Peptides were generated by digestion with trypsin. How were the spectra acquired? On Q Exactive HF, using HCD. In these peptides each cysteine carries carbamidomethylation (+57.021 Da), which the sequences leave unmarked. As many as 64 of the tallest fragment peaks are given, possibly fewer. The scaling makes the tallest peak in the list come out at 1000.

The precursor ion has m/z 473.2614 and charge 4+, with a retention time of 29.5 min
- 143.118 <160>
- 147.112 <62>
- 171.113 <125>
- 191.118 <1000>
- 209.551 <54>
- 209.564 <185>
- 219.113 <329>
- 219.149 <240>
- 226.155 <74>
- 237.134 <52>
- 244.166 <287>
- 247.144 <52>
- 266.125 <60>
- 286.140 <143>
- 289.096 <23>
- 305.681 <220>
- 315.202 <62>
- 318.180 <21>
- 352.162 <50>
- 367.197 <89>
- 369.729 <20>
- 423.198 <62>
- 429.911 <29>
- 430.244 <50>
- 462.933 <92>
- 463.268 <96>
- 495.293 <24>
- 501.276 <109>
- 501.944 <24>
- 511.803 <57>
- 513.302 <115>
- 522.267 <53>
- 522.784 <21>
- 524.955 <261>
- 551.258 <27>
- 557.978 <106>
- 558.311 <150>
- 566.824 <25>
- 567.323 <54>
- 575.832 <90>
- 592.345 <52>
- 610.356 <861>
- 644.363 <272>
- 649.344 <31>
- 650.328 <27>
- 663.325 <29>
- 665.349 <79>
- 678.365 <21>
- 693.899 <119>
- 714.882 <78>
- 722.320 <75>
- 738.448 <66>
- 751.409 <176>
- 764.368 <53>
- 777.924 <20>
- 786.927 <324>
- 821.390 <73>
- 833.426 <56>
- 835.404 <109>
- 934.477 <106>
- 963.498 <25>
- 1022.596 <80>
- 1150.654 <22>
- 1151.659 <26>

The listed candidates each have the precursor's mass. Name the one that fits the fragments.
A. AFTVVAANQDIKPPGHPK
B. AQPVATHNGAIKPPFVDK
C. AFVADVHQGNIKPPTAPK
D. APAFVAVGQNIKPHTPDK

C, which is AFVADVHQGNIKPPTAPK. The b and y ion matches total 6 for A, 1 for B, 23 for C and 2 for D.

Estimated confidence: 99%
Matched peaks:
- VA-CO internal, 143.12
- y1+, 147.11
- VA internal, 171.11
- a2+, 191.12
- b2+, 219.11
- FV-CO internal, 219.15
- y2-H2O+, 226.16
- VH internal, 237.13
- y2+, 244.17
- FV internal, 247.14
- HQ internal, 266.13
- VAD internal, 286.14
- y6++, 305.68
- y3+, 315.20
- b3+, 318.18
- DVH internal, 352.16
- PPTA internal, 367.20
- y7++, 369.73
- ADVH internal, 423.20
- y12+++, 429.91
- y13+++, 462.93
- y13+++ M+1, 463.27
- y5-H2O+, 495.29
- y14+++, 501.28
- y10++, 511.80
- y5+, 513.30
- y15+++, 524.96
- y16+++, 557.98
- y16+++ M+1, 558.31
- y11-H2O++, 566.82
- y11-NH3++, 567.32
- y11++, 575.83
- y6-H2O+, 592.35
- y6+, 610.36
- y12++, 644.36
- y13++, 693.90
- y7+, 738.45
- y14++, 751.41
- y15-H2O++, 777.92
- y15++, 786.93
- y10+, 1022.60
- y11+, 1150.65
- y11+ M+1, 1151.66